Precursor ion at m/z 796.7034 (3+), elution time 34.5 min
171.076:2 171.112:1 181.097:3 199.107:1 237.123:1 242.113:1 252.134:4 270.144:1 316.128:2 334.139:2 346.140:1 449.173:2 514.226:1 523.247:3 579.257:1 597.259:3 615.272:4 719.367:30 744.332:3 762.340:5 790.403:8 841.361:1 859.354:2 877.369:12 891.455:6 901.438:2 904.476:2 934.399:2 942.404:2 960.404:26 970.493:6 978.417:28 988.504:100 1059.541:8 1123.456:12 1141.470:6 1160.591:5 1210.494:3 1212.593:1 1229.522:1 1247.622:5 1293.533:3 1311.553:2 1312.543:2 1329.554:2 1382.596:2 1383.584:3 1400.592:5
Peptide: HSTTSTFDTYSTAPTAPVSSSSR
ID confidence: 99%
Precursor mass error: +0.3 ppm | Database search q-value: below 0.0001 | Observed mass: 2387.088 Da | Order taken from the database: H1-S5, P17-V18, S19-R23
Annotated peaks: 523.247: y5, 719.367: y7 +PV, 790.403: y8 +A, 891.455: y9 +T, 988.504: y10 +P, 1059.541: y11 +A, 1160.591: y12 +T, 1247.622: y13 +S, 514.226: b5, 615.272: b6 +T, 762.340: b7 +F, 877.369: b8 +D, 978.417: b9 +T, 1141.470: b10 +Y, 1329.554: b12 +ST, 1400.592: b13 +A, 970.493: y10-H2O, 597.259: b6-H2O, 744.332: b7-H2O, 859.354: b8-H2O, 960.404: b9-H2O, 1123.456: b10-H2O, 1210.494: b11-H2O, 1311.553: b12-H2O, 1382.596: b13-H2O, 171.112: internal PT-CO, 181.097: internal PT-H2O, 199.107: internal PT, 252.134: internal TAP-H2O, 270.144: internal TAP

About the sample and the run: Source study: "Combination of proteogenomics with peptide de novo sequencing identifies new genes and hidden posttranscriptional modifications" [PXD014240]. The sample under study is from Sordaria macrospora. Experimental condition: strain: R19027 (wild type); genotype: wild type; genome: PRJNA391581; material: mycelium; time: 7 days; medium: BMM liquid medium; method: trypsin digestion, pH 8. Cleaved with trypsin.